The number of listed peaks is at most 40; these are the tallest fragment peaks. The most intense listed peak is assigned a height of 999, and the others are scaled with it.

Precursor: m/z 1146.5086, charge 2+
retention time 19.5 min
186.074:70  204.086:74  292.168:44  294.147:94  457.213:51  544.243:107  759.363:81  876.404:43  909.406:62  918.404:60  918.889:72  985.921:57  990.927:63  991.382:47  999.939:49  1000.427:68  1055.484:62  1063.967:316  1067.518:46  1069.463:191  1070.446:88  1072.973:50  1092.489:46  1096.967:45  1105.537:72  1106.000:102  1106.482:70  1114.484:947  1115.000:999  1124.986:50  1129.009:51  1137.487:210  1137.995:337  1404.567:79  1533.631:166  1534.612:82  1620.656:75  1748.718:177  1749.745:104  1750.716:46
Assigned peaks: y2 = 294.147; y3 = 457.213; y4 = 544.243; y6 = 759.363; b10 = 1069.463; b13 = 1404.567; b14 = 1533.631; b15 = 1620.656; b16 = 1748.718; b17^2+ = 918.404; b18^2+ = 999.939; b19^2+ = 1063.967; y17-NH3^2+ = 1000.427; b17-H2O^2+ = 909.406; b18-H2O^2+ = 990.927; b18-NH3^2+ = 991.382; b19-NH3^2+ = 1055.484; prec-H2O^2+ = 1137.487; prec-NH3^2+ = 1137.995; int. YK = 292.168; b14 iso1 = 1534.612; b16 iso1 = 1749.745
First choice: TSSTSYNRGDSTFESKSYKM[Oxidation]
Probability: 90%
Modified residues: oxidation on M20; Calculated monoisotopic mass: 2291.0012 Da; Error: +0.6 ppm; Intensity explained: 46%; Backbone bonds with an ion: 8 of 19; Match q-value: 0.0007; From protein: Fibrinogen alpha chain (FGA, P02671); Residues: 584-603; Organism: Homo sapiens

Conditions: The sample is from Homo sapiens. Healthy donors gave serum before a meal and 3, 5, 7 and 9 h after a meal to follow how microbiota-derived (non-human) peptides in the bloodstream change over time after food intake. Serum peptidomes were searched against a combined human and human-microbiota protein database. Conditions of this sample: material: blood serum; clinical group: healthy; extract: endogenous peptides (below 10 kDa ultrafiltrate, C18 desalted). Proteolytic digestion was not part of the sample preparation. Instrument of acquisition: Q Exactive HF.